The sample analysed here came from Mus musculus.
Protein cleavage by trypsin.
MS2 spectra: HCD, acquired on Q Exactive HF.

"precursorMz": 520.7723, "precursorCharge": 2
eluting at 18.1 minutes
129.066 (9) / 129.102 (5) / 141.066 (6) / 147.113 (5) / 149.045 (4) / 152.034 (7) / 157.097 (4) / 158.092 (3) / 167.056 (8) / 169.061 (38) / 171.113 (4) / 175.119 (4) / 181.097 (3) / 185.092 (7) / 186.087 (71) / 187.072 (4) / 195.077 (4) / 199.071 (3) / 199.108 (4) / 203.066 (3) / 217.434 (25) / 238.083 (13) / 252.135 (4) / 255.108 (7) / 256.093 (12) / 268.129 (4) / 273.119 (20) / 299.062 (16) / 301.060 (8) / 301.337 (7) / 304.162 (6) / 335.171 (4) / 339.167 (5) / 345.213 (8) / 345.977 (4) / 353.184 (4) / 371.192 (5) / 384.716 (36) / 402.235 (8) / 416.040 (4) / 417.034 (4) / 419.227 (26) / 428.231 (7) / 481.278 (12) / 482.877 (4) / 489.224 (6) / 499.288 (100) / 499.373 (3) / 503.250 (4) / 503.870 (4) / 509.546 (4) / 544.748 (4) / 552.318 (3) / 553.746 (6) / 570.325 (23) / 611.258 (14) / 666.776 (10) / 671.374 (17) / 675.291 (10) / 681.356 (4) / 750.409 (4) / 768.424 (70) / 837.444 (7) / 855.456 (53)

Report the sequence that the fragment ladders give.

Precursor at m/z 520.7723 and 2+, hence neutral mass 1039.530 Da.

Here is the y series, read from the C-terminus and starting from water plus a proton (19.018):
y1 147.113: +128.095 = K
y3 345.213: +198.100 = perhaps P + T (order unknown)
y4 402.235: +57.022 = G
y5 499.288: +97.053 = P
y6 570.325: +71.037 = A
y7 671.374: +101.049 = T
y8 768.424: +97.050 = P
y9 855.456: +87.032 = S
What remains between the final y ion and the whole peptide (MH+)? 185.08 = perhaps A + N, or G + Q (order unknown)

Starting from a proton (1.007), the b series reads from the N-terminus:
b2 186.087: +185.080 = perhaps A + N, or G + Q (order unknown)
b3 273.119: +87.032 = S

Together the steps give (185.080 Da)SPTAPG(198.100 Da)K, with each open stretch written as its mass.

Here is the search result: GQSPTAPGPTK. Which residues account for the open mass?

GQ accounts for the 185.080 gap (calc. 185.080).
PT accounts for the 198.100 gap (calc. 198.100).
Calculated mass 1039.530 Da; observed 1039.530 Da.

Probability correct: 99%
Identified fragments:
mz,ion
129.102,y1-H2O
147.113,y1
157.097,SP-CO internal
158.092,a2
169.061,b2-NH3
171.113,PT-CO internal
181.097,PT-H2O internal
185.092,SP internal
186.087,b2
199.108,PT internal
252.135,PGP internal
255.108,b3-H2O
256.093,b3-NH3
273.119,b3
345.213,y3
353.184,PGPT internal
384.716,y8++
402.235,y4
419.227,y9-H2O++
428.231,y9++
481.278,y5-H2O
499.288,y5
552.318,y6-H2O
570.325,y6
671.374,y7
750.409,y8-H2O
768.424,y8
837.444,y9-H2O
855.456,y9